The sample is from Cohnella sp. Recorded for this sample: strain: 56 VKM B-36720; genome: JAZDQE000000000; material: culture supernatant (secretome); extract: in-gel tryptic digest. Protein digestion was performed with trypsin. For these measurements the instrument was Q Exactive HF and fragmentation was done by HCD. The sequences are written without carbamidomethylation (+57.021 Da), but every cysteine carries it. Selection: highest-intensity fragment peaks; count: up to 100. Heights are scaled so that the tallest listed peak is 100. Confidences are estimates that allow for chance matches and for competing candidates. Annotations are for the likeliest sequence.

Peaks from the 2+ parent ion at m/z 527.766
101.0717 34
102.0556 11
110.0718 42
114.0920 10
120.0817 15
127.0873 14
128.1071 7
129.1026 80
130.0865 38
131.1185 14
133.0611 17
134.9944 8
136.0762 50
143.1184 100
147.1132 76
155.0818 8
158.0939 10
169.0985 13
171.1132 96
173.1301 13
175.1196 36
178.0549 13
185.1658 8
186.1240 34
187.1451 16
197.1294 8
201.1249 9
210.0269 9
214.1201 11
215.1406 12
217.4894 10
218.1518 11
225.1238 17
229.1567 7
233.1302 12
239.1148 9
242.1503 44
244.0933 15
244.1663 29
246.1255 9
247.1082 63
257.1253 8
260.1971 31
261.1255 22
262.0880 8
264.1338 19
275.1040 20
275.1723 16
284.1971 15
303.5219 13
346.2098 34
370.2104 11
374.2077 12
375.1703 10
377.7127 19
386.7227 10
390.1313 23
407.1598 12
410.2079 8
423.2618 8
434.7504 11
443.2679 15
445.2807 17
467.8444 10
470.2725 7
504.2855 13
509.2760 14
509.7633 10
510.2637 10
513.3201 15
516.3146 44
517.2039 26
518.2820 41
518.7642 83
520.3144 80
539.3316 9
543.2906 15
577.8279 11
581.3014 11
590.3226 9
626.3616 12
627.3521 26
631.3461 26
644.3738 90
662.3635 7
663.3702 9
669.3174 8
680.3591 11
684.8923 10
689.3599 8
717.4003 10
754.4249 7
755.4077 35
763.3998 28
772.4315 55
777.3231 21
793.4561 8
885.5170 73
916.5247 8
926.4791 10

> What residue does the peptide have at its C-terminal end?
Residue: lysine (K).

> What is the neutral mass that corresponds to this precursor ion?
The value is 1053.517 Da, the product of (m/z − 1.00728) and 2.

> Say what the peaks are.
101.07 [a1] | 129.10 [y1-H2O] | 130.09 [y1-NH3] | 136.08 [imm Y] | 147.11 [y1] | 260.20 [y2] | 264.13 [a2] | 275.10 [b2-NH3] | 374.21 [internal-PYI] | 390.13 [b3-NH3] | 407.16 [b3] | 423.26 [y3] | 517.20 [b4-H2O] | 518.76 [p-H2O 2+] | 520.31 [y4] | 631.35 [y5-NH3] | 763.40 [y6] | 777.32 [b6-H2O]

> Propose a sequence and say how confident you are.
QYDQPYIK
Conf.: almost certain, 99%

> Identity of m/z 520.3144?
What appears at m/z 520.3144 is y4, namely the last 4 residues (PYIK), charge 1+.

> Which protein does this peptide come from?
SGNH/GDSL hydrolase family protein (KB449_15995, A0ABT6TI22, Cohnella hashimotonis), residues 97 to 104.